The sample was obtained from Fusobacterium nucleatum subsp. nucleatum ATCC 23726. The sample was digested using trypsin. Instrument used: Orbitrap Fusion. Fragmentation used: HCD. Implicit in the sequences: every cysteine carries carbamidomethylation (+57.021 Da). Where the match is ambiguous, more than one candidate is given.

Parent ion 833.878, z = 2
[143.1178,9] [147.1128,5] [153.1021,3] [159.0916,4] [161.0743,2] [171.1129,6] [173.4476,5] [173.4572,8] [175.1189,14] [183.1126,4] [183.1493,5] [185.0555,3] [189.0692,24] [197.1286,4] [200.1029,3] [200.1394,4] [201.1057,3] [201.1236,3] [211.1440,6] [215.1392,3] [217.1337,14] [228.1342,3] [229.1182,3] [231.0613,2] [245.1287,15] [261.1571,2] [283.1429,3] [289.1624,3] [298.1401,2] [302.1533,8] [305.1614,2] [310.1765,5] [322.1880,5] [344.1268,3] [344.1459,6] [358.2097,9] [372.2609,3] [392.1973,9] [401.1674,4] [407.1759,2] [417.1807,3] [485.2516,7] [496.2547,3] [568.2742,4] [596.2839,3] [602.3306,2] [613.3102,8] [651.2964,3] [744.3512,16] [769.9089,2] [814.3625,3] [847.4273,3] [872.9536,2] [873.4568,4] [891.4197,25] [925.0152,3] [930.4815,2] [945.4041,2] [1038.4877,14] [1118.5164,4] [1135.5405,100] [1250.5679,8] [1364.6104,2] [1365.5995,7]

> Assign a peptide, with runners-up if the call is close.
MGLN(deam)DPFFMQYFR - 0.95

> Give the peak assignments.
143.1178 [GL-CO internal] | 161.0743 [a2+] | 171.1129 [GL internal] | 175.1189 [y1+] | 189.0692 [b2+] | 201.1236 [LN(deam)-CO internal] | 217.1337 [PF-CO internal] | 229.1182 [LN(deam) internal] | 231.0613 [N(deam)D internal] | 245.1287 [PF internal] | 302.1533 [b3+] | 305.1614 [y2-NH3+] | 322.1880 [y2+] | 344.1459 [LN(deam)D internal] | 392.1973 [PFF internal] | 401.1674 [GLN(deam)D internal] | 407.1759 [FMQ internal] | 417.1807 [b4+] | 485.2516 [y3+] | 568.2742 [y8++] | 596.2839 [y4-NH3+] | 613.3102 [y4+] | 651.2964 [PFFMQ internal] | 744.3512 [y5+] | 814.3625 [PFFMQY internal] | 891.4197 [y6+] | 1038.4877 [y7+] | 1118.5164 [y8-NH3+] | 1135.5405 [y8+] | 1250.5679 [y9+] | 1365.5995 [y10+]

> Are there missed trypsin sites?
Missed sites: 0.

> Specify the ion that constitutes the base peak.
The signal at m/z 1135.5405 corresponds to y8+, namely the last 8 residues (PFFMQYFR), charge 1+.

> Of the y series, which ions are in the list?
y1, y2, y3, y4, y5, y6, y7, y8, y9 and y10.

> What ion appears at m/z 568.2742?
m/z 568.2742 is identified as y8++, representing the last 8 residues (PFFMQYFR), charge 2+.